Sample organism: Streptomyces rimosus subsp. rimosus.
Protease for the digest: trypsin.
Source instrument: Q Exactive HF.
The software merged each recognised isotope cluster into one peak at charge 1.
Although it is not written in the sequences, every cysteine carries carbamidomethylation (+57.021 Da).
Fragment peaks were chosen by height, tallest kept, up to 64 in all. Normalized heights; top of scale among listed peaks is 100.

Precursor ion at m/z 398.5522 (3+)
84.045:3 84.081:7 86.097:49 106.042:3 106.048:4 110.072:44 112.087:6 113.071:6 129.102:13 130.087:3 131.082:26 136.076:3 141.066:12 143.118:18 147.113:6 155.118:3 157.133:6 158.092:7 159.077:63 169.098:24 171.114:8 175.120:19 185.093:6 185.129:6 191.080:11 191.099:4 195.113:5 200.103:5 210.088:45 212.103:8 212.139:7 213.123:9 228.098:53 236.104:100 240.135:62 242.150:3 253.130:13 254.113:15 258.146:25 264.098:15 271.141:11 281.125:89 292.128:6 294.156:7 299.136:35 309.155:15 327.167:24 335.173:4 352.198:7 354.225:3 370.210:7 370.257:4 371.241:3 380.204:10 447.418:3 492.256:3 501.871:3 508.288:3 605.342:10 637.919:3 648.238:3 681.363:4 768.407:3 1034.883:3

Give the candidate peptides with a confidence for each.
GVHPTPPGYLR
Probability: 0.98

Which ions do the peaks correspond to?
- immonium L/I, 86.097
- immonium H, 110.072
- y1, 175.120
- a2, 129.102
- y5, 605.342
- y1-17, 158.092
- b3, 294.156
- immonium R-17, 112.087
- y4, 508.288
- immonium Y, 136.076
- b5, 492.256